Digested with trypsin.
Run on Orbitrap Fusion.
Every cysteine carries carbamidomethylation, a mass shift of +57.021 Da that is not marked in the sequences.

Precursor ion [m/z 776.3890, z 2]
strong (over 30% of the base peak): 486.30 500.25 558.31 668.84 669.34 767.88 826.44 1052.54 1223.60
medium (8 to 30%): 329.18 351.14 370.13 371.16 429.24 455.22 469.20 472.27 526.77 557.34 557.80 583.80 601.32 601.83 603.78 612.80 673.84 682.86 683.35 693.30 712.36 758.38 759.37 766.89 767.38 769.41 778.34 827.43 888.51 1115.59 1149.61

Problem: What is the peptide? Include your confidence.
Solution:
1. SQIGNPEGPDAPNKK | firm, 99%

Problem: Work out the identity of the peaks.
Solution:
y10+: 1052.54
y8+: 826.44
y13++ 13C: 669.34
p-NH3++: 767.88
y4+: 486.30
y12+: 1223.60
b5+: 500.25
y13++: 668.84
b3+: 329.18
y7+: 769.41
p-H2O++: 767.38
y5+: 557.34
y10++: 526.77
y12-NH3++: 603.78
y11++: 583.80

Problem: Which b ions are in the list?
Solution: b3 and b5.

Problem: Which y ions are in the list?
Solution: y4, y5, y7, y8, y10, y11, y12 and y13.

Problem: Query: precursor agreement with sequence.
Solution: With a calculated m/z of 776.3917, the error comes to -3.5 ppm.